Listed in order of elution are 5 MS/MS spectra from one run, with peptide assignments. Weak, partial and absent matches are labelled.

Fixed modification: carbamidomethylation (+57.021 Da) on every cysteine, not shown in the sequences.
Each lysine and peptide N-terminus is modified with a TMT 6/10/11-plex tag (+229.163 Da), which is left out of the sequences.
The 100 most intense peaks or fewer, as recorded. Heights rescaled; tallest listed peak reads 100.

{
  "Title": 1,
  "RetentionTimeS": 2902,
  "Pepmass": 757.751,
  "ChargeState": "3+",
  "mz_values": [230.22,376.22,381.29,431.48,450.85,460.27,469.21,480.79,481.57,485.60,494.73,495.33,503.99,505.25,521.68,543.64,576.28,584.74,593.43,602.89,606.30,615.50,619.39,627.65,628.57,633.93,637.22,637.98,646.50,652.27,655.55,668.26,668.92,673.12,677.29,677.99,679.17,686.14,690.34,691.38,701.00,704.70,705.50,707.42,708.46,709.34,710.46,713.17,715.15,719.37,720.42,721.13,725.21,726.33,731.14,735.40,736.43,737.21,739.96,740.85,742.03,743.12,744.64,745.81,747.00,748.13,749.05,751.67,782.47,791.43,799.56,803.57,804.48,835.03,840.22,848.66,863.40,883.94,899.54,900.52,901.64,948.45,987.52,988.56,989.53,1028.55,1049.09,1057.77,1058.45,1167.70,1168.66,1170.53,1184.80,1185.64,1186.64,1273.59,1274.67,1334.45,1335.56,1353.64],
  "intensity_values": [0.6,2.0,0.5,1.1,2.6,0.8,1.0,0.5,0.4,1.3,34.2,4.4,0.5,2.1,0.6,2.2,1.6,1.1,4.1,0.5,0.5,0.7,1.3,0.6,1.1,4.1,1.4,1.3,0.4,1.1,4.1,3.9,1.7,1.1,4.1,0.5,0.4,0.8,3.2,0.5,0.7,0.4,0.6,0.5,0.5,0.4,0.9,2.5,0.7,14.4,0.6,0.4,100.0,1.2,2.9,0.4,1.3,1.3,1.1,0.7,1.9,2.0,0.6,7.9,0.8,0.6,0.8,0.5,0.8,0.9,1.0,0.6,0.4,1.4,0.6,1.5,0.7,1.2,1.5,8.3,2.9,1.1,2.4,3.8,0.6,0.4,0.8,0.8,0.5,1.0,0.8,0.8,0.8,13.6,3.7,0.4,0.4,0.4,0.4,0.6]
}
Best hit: KSSTGS[+79.9663]PTSPLNAEK (prob. 85%) / KS[+79.9663]STGSPTSPLNAEK (prob. 5%)
The peaks do not settle the modification site.
Labelled peaks (best match): y2+ at 505.25 | y4+ at 690.34 | y6+ at 900.52 | y6++ at 450.85 | y7+ at 987.52 | y9+ at 1185.64 | y9++ at 593.43 | b6-H3PO4+ at 988.56 | b8-H2O++ at 633.93 | y7++ or b6-H3PO4++ at 494.73 | p-H3PO4+++ at 725.21 | y4+ isotope at 691.38 | y6+ isotope at 901.64 | b6-H3PO4+ isotope at 989.53

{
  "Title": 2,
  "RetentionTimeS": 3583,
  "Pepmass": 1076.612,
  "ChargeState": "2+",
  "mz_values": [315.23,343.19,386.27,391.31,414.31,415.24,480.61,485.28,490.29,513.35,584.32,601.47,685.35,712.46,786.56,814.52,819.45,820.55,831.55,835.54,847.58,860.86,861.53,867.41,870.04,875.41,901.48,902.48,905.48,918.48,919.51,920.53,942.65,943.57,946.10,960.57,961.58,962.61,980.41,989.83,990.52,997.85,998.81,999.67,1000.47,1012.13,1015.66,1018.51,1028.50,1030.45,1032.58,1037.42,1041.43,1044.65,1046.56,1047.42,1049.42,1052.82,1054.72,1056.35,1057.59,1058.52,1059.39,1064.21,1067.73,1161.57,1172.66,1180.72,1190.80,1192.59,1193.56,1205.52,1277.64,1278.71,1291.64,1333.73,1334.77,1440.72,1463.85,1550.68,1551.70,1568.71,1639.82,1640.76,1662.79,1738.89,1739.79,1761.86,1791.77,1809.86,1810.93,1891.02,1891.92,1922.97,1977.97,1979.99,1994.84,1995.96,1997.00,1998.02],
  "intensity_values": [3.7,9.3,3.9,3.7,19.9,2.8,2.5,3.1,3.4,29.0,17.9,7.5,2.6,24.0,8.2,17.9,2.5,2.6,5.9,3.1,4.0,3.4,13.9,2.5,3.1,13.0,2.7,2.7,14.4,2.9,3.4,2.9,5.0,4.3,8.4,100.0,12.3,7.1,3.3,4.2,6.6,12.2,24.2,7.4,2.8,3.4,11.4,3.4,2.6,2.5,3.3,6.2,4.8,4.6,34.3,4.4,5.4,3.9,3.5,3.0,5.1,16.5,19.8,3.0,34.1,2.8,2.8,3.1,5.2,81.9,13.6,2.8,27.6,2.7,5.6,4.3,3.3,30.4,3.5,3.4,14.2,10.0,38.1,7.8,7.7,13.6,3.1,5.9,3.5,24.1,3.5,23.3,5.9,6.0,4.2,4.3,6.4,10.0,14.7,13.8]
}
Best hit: not identified

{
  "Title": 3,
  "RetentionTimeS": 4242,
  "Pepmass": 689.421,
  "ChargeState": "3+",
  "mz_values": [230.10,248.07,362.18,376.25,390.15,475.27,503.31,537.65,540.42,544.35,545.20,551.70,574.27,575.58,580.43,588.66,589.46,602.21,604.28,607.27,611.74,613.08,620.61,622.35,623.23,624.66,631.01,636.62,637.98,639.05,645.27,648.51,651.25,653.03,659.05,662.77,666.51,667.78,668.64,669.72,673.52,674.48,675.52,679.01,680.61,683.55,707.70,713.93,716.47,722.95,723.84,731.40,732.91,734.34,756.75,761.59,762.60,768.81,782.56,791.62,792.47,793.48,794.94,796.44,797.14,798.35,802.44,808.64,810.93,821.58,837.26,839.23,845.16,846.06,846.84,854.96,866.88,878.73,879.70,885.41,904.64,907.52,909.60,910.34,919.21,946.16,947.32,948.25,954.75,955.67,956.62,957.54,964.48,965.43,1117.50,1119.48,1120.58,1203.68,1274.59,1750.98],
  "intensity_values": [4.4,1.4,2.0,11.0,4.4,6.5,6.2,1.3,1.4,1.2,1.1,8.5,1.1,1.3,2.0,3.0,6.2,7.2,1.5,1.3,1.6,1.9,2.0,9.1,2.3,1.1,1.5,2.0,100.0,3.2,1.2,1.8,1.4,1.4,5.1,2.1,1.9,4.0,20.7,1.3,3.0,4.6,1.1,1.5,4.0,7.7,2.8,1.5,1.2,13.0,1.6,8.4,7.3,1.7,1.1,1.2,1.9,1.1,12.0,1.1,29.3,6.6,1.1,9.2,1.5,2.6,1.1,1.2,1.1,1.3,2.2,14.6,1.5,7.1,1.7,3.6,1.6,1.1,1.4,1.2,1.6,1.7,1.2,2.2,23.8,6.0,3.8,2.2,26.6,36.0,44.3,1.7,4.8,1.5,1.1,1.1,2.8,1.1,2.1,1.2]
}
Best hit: CLVE[+14.0157]KGDVAFVK (prob. 80%) / CLVEKGD[+14.0157]VAFVK (prob. 5%)
The peaks do not settle the modification site.
Labelled peaks (best match): y1+ at 376.25 | y3+ at 622.35 | y5+ at 792.47 | y6+ at 907.52 | y7+ at 964.48 | y9++ at 732.91 | y10++ at 782.56 | y11++ at 839.23 | b1+ at 390.15 | b2+ at 503.31 | b3+ at 602.21 | b5++ at 551.70 | b7+ at 1274.59 | b7++ at 637.98 | b9++ at 722.95 | b10++ at 796.44 | b11++ at 846.06 | a1+ at 362.18 | p-H2O+++ at 683.55 | y3+ isotope at 623.23 | y5+ isotope at 793.48 | y7+ isotope at 965.43

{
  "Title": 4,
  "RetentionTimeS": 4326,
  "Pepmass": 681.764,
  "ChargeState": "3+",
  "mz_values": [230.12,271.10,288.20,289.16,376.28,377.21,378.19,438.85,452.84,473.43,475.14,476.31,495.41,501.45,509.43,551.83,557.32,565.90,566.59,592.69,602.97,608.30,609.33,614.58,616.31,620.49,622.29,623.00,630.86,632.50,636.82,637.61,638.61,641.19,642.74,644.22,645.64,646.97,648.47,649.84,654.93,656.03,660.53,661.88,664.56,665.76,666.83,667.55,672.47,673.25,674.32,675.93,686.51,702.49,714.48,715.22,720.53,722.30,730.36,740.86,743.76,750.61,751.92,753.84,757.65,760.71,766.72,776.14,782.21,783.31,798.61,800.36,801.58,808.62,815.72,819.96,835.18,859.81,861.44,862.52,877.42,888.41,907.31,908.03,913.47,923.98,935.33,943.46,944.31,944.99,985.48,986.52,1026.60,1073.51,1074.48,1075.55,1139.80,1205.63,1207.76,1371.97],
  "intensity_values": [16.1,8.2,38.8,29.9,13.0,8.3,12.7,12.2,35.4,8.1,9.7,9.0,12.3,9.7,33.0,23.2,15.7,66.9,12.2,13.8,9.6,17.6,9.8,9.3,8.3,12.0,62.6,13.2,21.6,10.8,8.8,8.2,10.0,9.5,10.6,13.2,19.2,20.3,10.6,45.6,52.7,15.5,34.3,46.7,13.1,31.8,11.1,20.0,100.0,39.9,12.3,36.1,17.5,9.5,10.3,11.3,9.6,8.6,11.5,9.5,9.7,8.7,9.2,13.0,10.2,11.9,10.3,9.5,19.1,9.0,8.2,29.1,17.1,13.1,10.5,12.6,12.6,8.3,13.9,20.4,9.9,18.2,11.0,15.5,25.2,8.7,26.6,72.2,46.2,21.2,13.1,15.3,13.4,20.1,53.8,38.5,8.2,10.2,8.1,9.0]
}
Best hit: SSKE[+14.0157]LLLQPVTISR (prob. 85%) / anything else (prob. 15%)
Labelled peaks: y5++ at 288.20 | y6+ at 672.47 | y7+ at 800.36 | y8+ at 913.47 | y9+ at 1026.60 | y10+ at 1139.80 | b4++ at 452.84 | b5++ at 509.43 | b6++ at 565.90 | b7++ at 622.29 | b8++ at 686.51 | b11++ at 835.18 | b13++ at 935.33 | a2+ at 376.28 | p-H2O+++ at 675.93

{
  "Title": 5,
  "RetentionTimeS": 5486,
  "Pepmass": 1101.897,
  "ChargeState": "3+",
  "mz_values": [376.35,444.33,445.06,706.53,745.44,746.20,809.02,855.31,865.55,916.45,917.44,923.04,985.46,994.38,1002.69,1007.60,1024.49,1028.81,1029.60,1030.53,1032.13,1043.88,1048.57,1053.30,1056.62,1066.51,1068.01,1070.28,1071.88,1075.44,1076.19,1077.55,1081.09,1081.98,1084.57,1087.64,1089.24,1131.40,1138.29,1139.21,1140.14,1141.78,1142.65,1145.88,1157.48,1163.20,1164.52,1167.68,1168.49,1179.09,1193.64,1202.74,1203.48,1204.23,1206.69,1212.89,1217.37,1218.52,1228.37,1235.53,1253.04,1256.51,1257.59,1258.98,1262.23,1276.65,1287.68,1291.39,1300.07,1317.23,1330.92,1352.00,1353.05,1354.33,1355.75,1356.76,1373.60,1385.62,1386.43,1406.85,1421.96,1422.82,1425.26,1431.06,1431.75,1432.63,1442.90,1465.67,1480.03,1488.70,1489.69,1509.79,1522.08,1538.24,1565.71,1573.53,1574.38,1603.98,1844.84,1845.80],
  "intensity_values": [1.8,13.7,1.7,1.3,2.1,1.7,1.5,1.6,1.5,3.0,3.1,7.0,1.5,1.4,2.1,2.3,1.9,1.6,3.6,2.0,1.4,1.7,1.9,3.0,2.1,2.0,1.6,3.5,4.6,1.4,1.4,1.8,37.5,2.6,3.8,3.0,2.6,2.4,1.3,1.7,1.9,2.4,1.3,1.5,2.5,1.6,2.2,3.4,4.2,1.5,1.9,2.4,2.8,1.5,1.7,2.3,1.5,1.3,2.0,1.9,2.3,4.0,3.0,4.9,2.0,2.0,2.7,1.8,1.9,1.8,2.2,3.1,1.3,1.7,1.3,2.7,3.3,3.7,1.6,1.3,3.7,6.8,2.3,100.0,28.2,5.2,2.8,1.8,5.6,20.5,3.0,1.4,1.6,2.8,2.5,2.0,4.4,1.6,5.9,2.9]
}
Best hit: VN[+0.9840]GTWLQAGVVSWGEGCAQPNRPGIYTR (prob. 80%) / anything else (prob. 20%)
Labelled peaks: y13++ at 745.44 | y24++ at 1352.00 | y26++ at 1431.06 | y27++ at 1488.70 | b2+ at 444.33 | b7+ at 1029.60 | b9+ at 1157.48 | b10+ at 1256.51 | b12+ at 1442.90 | b20++ at 1164.52 | y9-NH3+ at 1056.62 | y16-NH3+ at 1844.84 | b17-H2O++ at 1007.60 | b7+ isotope at 1030.53 | b10+ isotope at 1257.59 | y16-NH3+ isotope at 1845.80

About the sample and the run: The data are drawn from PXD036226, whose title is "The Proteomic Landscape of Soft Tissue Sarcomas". This one is from Homo sapiens. The sample: material: formalin-fixed paraffin-embedded tumour tissue; clinical group: soft tissue sarcoma; mixed: 10 sarcoma patient samples plus pooled reference; fraction: high-pH fraction 04. The proteins underwent trypsin digestion. Spectra from Orbitrap Fusion Lumos, fragmentation method CID. Low-resolution MS/MS; allow 0.5 m/z on fragment masses.